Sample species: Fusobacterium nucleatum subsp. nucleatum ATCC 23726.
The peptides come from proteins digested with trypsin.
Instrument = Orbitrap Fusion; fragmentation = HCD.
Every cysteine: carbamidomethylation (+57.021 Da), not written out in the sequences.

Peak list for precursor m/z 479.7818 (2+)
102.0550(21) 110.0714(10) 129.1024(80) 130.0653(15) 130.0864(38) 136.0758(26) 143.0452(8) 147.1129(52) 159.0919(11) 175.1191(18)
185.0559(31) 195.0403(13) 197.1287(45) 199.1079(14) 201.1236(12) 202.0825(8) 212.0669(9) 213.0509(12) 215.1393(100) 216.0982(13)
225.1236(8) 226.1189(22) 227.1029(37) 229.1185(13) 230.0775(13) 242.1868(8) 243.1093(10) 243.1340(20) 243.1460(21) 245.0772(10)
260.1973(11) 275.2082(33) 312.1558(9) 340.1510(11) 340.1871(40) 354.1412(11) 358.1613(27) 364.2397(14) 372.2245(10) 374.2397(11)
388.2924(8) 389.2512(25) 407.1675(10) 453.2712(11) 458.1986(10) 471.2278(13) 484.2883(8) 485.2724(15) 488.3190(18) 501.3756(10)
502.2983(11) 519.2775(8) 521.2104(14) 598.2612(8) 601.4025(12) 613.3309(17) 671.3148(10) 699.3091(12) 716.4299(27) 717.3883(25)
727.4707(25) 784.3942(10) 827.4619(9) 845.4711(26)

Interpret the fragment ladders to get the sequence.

The 2+ precursor at m/z 479.7818 corresponds to a neutral mass of 957.549 Da.

For the y series, read from the C-terminus and start from water plus a proton (19.018):
y1 147.1129: +128.0951 = K
y2 275.2082: +128.0953 = K
y3 389.2512: +114.0430 = N
y4 488.3190: +99.0678 = V
y5 601.4025: +113.0835 = L/I
y6 716.4299: +115.0274 = D
y7 845.4711: +129.0412 = E
Delta mass, final y ion to intact peptide (MH+): 113.09 = L/I

b-ion ladder, read starting at the N-terminus, from a single proton (1.007):
b2 243.1340: +242.1267 = a mass that would fit E + L/I, or K + N
b3 358.1613: +115.0273 = D

This spectrum was matched to IEDIVNKK, which has a computed mass of 957.549 Da. The mass differences alone cannot distinguish L from I.

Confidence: very high
Explained peaks: 215.1393 -> a2, 129.1024 -> y1-H2O, 147.1129 -> y1, 130.0864 -> y1-NH3, 275.2082 -> y2, 358.1613 -> b3, 716.4299 -> y6, 845.4711 -> y7, 389.2512 -> y3, 102.0550 -> imm. E, 243.1340 -> b2, 488.3190 -> y4, 601.4025 -> y5, 340.1510 -> b3-H2O, 372.2245 -> y3-NH3, 827.4619 -> y7-H2O, 225.1236 -> b2-H2O